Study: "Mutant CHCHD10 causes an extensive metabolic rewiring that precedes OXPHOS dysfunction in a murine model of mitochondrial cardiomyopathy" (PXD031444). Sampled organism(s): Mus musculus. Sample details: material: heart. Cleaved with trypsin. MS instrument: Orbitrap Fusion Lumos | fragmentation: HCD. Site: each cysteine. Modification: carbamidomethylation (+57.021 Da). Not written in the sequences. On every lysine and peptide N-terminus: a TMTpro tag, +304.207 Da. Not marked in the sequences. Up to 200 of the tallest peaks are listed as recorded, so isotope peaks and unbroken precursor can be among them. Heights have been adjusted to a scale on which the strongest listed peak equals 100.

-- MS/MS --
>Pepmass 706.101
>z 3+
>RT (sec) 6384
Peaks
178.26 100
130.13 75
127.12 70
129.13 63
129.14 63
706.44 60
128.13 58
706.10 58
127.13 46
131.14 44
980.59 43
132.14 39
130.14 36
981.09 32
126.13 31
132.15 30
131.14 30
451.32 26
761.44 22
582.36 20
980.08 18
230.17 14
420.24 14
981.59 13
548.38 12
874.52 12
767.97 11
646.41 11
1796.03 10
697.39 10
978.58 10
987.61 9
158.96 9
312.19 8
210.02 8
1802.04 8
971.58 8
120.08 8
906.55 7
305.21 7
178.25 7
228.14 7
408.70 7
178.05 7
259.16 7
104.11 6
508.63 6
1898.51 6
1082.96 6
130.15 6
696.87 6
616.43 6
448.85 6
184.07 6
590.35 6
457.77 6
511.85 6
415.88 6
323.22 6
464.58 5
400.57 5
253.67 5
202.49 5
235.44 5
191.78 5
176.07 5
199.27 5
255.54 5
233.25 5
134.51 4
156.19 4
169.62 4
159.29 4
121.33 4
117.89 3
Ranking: {"DLLDIIKDMK": "very high"}
Mods: only the fixed ones | Chemical formula: C77[13C]21H169N15[15N]6O26S | Theoretical neutral mass: 2115.2795 Da | Explained intensity: 63% | Cleavages seen: 8 of 9 | From protein: Small ribosomal subunit protein mS31 (Mrps31, Q61733) | Location: 87-96 | Species: Mus musculus | Measured neutral mass: 2115.281 Da | Residues whose order the peaks leave open: none
Identified fragments: 130.13: tag reporter, 127.12: tag reporter, 129.13: tag reporter, 129.14: tag reporter, 706.44: parent+++ 13C, 128.13: tag reporter, 706.10: parent+++, 127.13: tag reporter, 131.14: tag reporter, 132.14: tag reporter, 130.14: tag reporter, 126.13: tag reporter, 132.15: tag reporter, 131.14: tag reporter, 451.32: y1+, 761.44: b4+, 582.36: y2+, 420.24: b1+, 874.52: b5+, 767.97: b8++, 646.41: b3+, 697.39: y3+, 987.61: b6+, 305.21: tag ion, 130.15: tag reporter